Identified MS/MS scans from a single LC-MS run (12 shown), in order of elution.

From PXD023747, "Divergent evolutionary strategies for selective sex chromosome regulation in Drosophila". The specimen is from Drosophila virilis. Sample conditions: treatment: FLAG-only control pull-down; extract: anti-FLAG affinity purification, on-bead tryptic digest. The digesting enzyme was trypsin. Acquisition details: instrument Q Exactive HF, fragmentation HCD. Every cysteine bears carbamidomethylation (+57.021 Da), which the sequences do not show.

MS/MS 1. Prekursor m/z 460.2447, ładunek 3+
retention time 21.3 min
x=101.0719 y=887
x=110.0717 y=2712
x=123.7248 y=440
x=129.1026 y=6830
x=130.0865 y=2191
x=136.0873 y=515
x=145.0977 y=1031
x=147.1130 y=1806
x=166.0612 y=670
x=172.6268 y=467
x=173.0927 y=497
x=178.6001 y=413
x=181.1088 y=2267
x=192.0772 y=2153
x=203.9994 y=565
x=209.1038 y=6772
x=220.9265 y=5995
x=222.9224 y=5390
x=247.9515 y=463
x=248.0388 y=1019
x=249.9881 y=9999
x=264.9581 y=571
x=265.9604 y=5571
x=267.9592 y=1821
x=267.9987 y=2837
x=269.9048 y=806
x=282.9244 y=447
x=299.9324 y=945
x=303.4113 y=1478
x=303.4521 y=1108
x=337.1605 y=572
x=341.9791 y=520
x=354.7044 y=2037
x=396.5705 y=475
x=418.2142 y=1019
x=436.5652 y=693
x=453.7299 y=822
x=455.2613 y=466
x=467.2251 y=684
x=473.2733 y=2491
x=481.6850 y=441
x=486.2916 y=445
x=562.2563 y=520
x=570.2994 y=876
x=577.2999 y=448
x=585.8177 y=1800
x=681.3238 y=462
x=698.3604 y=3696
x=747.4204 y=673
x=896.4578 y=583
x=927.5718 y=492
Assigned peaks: y1 +K (147.1130); y4 +PTQ (473.2733); y10(2+) (585.8177); y11(3+) +H (436.5652); b2 +AH (209.1038); b3 +Q (337.1605); b8(2+) (453.7299); y1-H2O (129.1026); y1-NH3 (130.0865); y4-H2O (455.2613); y10-NH3(2+) (577.2999); a2 (181.1088); immonium Q (101.0719); immonium H (110.0717)
First choice: AHQAIRNDPTQK
Probability correct: 0.90
Lower-ranked matches: nothing close
Molecular formula: C57H95N21O19 | Organism: Drosophila virilis | Observed mass: 1377.712 Da

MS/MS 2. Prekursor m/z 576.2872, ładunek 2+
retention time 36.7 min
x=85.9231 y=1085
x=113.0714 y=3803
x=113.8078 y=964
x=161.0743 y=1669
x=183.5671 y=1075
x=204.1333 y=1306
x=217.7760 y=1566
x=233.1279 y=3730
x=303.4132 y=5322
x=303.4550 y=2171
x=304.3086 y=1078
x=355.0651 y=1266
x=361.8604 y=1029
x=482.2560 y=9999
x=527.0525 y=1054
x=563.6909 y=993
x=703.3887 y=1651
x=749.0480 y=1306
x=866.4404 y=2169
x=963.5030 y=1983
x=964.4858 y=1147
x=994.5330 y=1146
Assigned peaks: y2 +GK (204.1333); y6 (703.3887); y7 +Y (866.4404); y8 +P (963.5030); y8(2+) (482.2560); a2 (161.0743)
First choice: GMPYKAYHGK
Probability correct: 0.90
Lower-ranked matches: nothing close
Molecular formula: C53H78N14O13S | Organism: Drosophila virilis | Observed mass: 1150.560 Da

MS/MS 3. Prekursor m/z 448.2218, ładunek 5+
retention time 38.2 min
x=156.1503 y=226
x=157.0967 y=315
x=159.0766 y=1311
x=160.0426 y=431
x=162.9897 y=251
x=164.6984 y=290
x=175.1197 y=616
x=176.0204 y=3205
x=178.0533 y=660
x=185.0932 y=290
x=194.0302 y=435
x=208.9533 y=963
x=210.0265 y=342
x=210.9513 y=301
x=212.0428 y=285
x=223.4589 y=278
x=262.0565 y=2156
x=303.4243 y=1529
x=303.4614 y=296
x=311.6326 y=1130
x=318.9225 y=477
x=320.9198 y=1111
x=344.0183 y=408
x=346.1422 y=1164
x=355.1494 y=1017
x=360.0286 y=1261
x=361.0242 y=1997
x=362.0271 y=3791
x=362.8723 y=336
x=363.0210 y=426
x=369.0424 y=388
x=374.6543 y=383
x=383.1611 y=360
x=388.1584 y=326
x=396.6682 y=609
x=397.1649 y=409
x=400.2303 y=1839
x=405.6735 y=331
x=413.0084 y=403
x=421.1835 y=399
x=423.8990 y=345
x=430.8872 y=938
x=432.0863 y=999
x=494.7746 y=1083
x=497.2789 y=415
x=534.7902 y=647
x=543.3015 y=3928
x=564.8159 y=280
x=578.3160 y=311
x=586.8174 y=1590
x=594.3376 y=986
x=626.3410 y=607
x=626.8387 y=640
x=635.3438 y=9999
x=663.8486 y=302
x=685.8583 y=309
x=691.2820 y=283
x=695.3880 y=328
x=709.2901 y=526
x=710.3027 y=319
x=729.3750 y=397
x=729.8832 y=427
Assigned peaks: y1 +R (175.1197); y3 +PQ (400.2303); y4 +P (497.2789); y5 +P (594.3376); y6 +T (695.3880); y8(2+) +HR (494.7746); y9(2+) +P (543.3015); y10(2+) +S (586.8174); y11(2+) +P (635.3438); y11(3+) (423.8990); y12(2+) +T (685.8583); y13(2+) +S (729.3750); b2 +AS (159.0766); y9-NH3(2+) (534.7902); y11-H2O(2+) (626.3410); y11-NH3(2+) (626.8387); internal SP-CO (157.0967); internal SP (185.0932); internal PADH (421.1835); y13(2+) iso1 (729.8832)
First choice: ASPADHSNSTPSPHRTPPPQR
Probability correct: 0.99
Lower-ranked matches: nothing close
Molecular formula: C93H145N33O32 | Organism: Drosophila virilis | Observed mass: 2236.073 Da

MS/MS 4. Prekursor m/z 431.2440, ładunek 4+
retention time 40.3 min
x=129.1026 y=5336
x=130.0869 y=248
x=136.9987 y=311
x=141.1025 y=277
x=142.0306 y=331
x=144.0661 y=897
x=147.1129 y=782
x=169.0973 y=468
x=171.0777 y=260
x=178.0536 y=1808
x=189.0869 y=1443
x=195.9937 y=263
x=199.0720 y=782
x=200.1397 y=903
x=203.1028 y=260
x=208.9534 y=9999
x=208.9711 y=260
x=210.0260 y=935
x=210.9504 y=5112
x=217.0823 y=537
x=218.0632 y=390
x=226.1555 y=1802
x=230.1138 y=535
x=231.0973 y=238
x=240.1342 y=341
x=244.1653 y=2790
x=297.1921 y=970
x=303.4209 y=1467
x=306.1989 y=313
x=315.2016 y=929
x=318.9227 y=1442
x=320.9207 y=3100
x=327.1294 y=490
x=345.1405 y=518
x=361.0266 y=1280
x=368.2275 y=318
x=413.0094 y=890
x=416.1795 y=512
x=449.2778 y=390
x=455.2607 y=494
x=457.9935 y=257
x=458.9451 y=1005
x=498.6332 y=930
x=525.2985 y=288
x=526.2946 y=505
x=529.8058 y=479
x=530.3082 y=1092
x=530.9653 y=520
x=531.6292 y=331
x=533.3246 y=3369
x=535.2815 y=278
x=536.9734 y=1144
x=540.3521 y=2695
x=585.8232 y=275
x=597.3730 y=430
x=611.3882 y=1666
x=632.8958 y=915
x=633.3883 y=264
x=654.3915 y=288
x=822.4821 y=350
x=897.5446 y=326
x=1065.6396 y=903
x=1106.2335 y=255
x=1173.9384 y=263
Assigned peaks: y1 +K (147.1129); y2 +P (244.1653); y3 +A (315.2016); y5 +PK (540.3521); y6 +A (611.3882); y6(2+) (306.1989); y9 +ASK (897.5446); y9(2+) (449.2778); y11 +PA (1065.6396); y11(2+) (533.3246); y12(2+) +K (597.3730); y13(2+) +A (632.8958); y15(3+) +TQ (498.6332); y16(3+) +D (536.9734); y1-H2O (129.1026); y1-NH3 (130.0869); y2-H2O (226.1555); y3-H2O (297.1921); internal AAS (230.1138); internal PAA (240.1342); internal DTQ-H2O (327.1294); internal DTQ (345.1405); internal AKPA (368.2275); internal DTQA (416.1795); internal PAASK (455.2607); internal PAASKA (526.2946)
First choice: (+42.01)-ADTQAKPAASKAPKAPK
Probability correct: 0.99
Lower-ranked matches: nothing close
Molecular formula: C75H128N22O24 | Organism: Drosophila virilis | Observed mass: 1720.947 Da

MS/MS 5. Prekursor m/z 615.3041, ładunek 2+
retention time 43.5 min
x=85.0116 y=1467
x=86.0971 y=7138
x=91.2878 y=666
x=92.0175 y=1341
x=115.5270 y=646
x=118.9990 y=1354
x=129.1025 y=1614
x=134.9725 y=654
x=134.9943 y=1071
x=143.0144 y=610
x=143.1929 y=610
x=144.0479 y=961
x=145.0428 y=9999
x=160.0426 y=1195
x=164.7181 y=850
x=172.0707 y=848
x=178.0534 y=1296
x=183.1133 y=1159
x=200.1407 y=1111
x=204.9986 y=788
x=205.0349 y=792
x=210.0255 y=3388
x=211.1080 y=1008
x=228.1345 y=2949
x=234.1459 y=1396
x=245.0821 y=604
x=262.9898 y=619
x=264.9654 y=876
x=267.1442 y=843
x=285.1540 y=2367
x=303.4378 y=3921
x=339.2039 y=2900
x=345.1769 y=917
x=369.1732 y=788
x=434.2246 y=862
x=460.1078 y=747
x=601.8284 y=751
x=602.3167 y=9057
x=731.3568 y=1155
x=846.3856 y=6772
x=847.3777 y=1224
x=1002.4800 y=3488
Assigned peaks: y2 +SK (234.1459); y4 +AE (434.2246); y6 +PA (602.3167); y7 +E (731.3568); y8 +D (846.3856); y10 +GV (1002.4800); b2 +LN (228.1345); b3 +G (285.1540); y1-H2O (129.1025); y3-H2O (345.1769); b2-NH3 (211.1080); b3-H2O (267.1442); a2 (200.1407); internal NG (172.0707); immonium L/I (86.0971)
First choice: LNGVDEPAAESK
Probability correct: 0.99
Lower-ranked matches: nothing close
Molecular formula: C51H84N14O21 | Organism: Drosophila virilis | Observed mass: 1228.594 Da

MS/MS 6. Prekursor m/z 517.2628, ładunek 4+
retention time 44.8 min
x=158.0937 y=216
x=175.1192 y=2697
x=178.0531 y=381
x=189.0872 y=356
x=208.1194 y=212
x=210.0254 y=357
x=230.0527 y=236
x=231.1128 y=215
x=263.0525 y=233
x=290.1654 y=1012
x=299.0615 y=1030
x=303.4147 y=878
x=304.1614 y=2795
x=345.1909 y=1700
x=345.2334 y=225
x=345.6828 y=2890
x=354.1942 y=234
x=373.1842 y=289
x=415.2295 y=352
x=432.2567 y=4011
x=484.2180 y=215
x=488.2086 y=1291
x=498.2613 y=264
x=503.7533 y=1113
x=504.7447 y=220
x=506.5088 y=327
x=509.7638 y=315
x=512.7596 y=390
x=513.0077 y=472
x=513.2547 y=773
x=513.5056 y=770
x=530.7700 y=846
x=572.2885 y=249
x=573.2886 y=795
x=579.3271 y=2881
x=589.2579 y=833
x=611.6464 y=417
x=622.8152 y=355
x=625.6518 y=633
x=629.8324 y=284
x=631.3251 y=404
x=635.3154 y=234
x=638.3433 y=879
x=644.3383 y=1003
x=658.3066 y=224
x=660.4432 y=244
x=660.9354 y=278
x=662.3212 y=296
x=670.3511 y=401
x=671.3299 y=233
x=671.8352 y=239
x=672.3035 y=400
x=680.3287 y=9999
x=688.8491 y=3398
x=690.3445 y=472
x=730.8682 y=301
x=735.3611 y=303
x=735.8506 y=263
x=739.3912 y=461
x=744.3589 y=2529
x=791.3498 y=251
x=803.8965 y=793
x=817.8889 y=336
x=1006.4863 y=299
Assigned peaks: y1 +R (175.1192); y2 +E (304.1614); y3 +K (432.2567); y4 +F (579.3271); y4(2+) (290.1654); y5(2+) +Q (354.1942); y8 +PSD (1006.4863); y8(2+) (503.7533); y10(2+) +LR (638.3433); y12(2+) +TT (739.3912); b3 +SER (373.1842); b4 +D (488.2086); b5 +T (589.2579); b7 +TT (791.3498); b9(2+) +LR (530.7700); b11(2+) +PS (622.8152); b12(2+) +D (680.3287); b13(2+) +Q (744.3589); b14(2+) +F (817.8889); y1-NH3 (158.0937); y3-NH3 (415.2295); y3-NH3(2+) (208.1194); y5-NH3(2+) (345.6828); y9-NH3(2+) (573.2886); y10-NH3(2+) (629.8324); y12-NH3(2+) (730.8682); b6-H2O (672.3035); b12-H2O(2+) (671.3299); b13-H2O(2+) (735.3611); b13-NH3(2+) (735.8506); a2 (189.0872); a3 (345.1909); parent-H2O(4+) (512.7596); parent-NH3(4+) (513.0077); parent-NH3(4+) iso1 (513.2547); parent-NH3(4+) iso2 (513.5056); b12-H2O(2+) iso1 (671.8352)
First choice: SERDTTTLRPSDQFKER
Probability correct: 0.99
Lower-ranked matches: nothing close
Molecular formula: C85H140N28O32 | Organism: Drosophila virilis | Observed mass: 2065.022 Da

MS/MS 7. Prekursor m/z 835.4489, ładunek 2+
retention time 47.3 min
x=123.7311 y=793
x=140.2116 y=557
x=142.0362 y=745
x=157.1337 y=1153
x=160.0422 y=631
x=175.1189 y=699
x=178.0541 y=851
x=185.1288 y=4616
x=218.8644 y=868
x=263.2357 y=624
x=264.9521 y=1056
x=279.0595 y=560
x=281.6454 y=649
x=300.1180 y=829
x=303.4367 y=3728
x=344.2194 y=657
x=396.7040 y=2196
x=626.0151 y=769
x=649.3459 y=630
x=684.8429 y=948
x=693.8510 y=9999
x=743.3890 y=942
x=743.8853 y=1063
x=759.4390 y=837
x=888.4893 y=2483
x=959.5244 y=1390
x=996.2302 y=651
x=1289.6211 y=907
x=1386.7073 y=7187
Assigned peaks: y1 +R (175.1189); y7 (759.4390); y8 +E (888.4893); y9 +A (959.5244); y13 (1386.7073); y13(2+) (693.8510); y14(2+) +V (743.3890); b2 +AL (185.1288); y13-H2O(2+) (684.8429); a2 (157.1337); internal PSD (300.1180); y14(2+) iso1 (743.8853)
First choice: ALVPSDQAEQASVAKR
Probability correct: 0.90
Lower-ranked matches: nothing close
Molecular formula: C70H120N22O25 | Organism: Drosophila virilis | Observed mass: 1668.883 Da

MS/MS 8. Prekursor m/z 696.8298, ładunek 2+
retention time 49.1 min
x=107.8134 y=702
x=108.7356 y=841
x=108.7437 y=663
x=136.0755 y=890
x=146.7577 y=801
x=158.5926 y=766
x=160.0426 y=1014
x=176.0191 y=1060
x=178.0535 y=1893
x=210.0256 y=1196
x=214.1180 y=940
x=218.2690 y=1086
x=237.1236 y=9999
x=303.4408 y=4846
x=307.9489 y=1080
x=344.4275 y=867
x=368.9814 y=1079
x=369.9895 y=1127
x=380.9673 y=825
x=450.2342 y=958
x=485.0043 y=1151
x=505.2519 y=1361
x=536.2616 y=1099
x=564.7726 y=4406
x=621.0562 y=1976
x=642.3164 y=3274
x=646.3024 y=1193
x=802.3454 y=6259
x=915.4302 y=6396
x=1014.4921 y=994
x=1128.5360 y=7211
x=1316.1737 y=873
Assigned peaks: y4 (505.2519); y5 +H (642.3164); y6 +C (802.3454); y7 +L (915.4302); y8 +V (1014.4921); y9(2+) +G (536.2616); y10 +G (1128.5360); y10(2+) (564.7726); y11(2+) +Y (646.3024); a2 (237.1236); internal GGV (214.1180); immonium Y (136.0755)
First choice: TYGGVLCHGCLR
Probability correct: 0.99
Lower-ranked matches: nothing close
Molecular formula: C58H93N19O17S2 | Organism: Drosophila virilis | Observed mass: 1391.645 Da

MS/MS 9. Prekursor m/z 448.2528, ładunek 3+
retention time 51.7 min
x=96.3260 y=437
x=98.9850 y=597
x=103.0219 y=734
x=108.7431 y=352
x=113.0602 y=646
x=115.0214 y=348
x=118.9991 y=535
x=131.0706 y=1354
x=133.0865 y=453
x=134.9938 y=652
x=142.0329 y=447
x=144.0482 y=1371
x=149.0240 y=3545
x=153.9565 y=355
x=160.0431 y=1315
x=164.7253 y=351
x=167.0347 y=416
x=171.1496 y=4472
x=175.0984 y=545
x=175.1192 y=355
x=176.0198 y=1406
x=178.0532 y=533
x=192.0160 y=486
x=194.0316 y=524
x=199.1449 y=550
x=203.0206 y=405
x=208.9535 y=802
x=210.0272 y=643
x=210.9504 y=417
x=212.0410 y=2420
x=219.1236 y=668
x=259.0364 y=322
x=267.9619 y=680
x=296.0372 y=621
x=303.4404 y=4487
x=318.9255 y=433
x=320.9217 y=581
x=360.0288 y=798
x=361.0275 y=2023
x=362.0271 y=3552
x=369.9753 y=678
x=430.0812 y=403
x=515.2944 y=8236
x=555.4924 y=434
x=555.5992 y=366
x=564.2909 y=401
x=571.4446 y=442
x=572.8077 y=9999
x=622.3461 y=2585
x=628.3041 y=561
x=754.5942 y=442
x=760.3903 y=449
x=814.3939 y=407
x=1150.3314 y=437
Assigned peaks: y1 +R (175.1192); y6 (760.3903); y8(2+) +LR (515.2944); y9(2+) +D (572.8077); y10(2+) +V (622.3461); b2 +VV (199.1449); y9-NH3(2+) (564.2909); a2 (171.1496)
First choice: VVDLRNELQTR
Probability correct: 0.95
Lower-ranked matches: nothing close
Molecular formula: C56H99N19O19 | Organism: Drosophila virilis | Observed mass: 1341.737 Da

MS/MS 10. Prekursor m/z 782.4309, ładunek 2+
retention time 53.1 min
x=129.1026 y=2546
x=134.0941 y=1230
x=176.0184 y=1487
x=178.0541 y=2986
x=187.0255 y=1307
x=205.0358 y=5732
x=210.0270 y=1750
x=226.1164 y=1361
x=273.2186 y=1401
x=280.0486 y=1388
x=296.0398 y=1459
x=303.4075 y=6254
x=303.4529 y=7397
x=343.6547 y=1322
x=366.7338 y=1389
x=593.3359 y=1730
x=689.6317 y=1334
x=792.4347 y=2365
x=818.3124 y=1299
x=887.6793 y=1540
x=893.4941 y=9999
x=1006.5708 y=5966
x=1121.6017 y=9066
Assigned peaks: y5 (593.3359); y7 +AQ (792.4347); y8 +T (893.4941); y9 +I (1006.5708); y10 +D (1121.6017)
First choice: LSNKDITAQIAYAR
Probability correct: 0.90
Lower-ranked matches: nothing close
Molecular formula: C68H114N20O22 | Organism: Drosophila virilis | Observed mass: 1562.847 Da

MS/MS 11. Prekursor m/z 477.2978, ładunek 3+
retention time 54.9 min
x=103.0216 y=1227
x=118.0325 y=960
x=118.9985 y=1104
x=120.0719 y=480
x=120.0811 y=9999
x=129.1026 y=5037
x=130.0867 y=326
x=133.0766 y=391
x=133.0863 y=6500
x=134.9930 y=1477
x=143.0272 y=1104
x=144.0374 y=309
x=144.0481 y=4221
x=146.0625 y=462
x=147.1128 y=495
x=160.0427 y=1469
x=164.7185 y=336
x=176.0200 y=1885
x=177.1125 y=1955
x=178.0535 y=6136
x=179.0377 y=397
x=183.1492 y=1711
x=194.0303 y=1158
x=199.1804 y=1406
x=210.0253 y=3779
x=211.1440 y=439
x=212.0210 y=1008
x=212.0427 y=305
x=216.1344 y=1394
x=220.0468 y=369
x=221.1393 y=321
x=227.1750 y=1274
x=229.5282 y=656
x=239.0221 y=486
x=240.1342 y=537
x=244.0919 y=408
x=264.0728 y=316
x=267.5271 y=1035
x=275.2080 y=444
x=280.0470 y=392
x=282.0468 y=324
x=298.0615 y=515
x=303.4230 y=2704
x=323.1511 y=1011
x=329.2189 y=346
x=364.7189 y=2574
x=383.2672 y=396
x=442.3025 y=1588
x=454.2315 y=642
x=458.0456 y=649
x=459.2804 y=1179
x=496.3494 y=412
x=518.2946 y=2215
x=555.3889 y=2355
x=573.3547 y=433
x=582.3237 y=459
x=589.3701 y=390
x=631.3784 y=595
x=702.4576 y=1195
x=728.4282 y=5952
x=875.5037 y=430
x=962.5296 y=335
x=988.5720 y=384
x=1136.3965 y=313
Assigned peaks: y1 +K (147.1128); y2 +K (275.2080); y4 +NE (518.2946); y5 +I (631.3784); y6 +P (728.4282); y6(2+) (364.7189); y7 +F (875.5037); b2 +SK (216.1344); b3 +L (329.2189); b4 +I (442.3025); b5 +L (555.3889); b6 +F (702.4576); y1-H2O (129.1026); y1-NH3 (130.0867); internal PINE (454.2315); internal PINEK (582.3237); immonium F (120.0811)
First choice: SKLILFPINEKK
Probability correct: 0.99
Lower-ranked matches: nothing close
Molecular formula: C68H116N16O17 | Organism: Drosophila virilis | Observed mass: 1428.872 Da

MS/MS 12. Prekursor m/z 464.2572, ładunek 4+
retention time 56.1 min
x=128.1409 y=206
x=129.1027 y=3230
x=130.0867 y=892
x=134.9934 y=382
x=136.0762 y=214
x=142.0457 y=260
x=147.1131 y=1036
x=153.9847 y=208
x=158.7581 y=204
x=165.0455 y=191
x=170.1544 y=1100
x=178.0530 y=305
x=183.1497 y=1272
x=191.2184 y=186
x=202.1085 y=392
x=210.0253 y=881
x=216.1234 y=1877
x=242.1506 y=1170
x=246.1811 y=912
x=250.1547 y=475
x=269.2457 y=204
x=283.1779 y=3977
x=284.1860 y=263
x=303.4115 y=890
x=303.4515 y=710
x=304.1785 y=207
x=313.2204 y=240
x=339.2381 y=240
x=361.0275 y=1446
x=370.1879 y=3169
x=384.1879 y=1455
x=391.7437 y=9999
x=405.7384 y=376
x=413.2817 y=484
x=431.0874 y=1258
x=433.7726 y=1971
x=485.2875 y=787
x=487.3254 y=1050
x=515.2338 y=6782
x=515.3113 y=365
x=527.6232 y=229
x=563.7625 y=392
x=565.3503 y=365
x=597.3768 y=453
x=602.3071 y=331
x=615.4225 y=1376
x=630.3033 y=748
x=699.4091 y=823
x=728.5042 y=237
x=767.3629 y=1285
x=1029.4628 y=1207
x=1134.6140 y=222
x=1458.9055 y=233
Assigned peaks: y1 +K (147.1131); y2 +V (246.1811); y5 +GAI (487.3254); y6 +K (615.4225); y7 +I (728.5042); y8(2+) +P (413.2817); b2 +FR (304.1785); b4 +YY (630.3033); b5 +H (767.3629); b5(2+) (384.1879); b7 +FD (1029.4628); b7(2+) (515.2338); b8(2+) +P (563.7625); y1-H2O (129.1027); y1-NH3 (130.0867); a4 (602.3071); internal GAI (242.1506); internal PIK (339.2381); immonium Y (136.0762)
First choice: FRYYHFDPIKGAIVK
Probability correct: 0.99
Lower-ranked matches: nothing close
Molecular formula: C91H132N22O20 | Organism: Drosophila virilis | Observed mass: 1853.000 Da